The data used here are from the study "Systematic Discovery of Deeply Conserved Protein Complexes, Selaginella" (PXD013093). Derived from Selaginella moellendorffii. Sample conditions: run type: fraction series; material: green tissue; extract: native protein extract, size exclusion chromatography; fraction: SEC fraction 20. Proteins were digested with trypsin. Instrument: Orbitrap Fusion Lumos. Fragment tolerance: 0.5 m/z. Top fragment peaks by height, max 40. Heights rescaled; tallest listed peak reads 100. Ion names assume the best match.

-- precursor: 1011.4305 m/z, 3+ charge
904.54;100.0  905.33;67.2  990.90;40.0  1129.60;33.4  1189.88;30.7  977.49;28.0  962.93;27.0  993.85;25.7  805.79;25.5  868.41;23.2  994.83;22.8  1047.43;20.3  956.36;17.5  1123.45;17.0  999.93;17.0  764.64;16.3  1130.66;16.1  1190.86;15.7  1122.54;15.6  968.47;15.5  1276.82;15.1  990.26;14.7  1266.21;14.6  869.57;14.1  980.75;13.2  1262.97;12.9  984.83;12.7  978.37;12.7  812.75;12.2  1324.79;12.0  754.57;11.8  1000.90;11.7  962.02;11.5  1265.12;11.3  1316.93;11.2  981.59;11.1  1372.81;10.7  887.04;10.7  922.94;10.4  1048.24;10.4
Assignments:
y8 754.57
y10 868.41
y13 1129.60
y14 1276.82
y17^2+ 812.75
y20^2+ 999.93
y26^2+ 1324.79
b17^2+ 805.79
b29^2+ 1372.81
y13 isotope 1130.66
Top candidate: GAGAGAGFSNPFDLFEAFFGGM[Oxidation]GGGM[Dioxidation]GGMGGR
How sure: 25%
Other possibilities: GAGAGAGFSNPFDLFEAFFGGM[Oxidation]GGGMGGM[Dioxidation]GGR (15%)
The fragments leave the site open.
Neutral mass: 3031.270 Da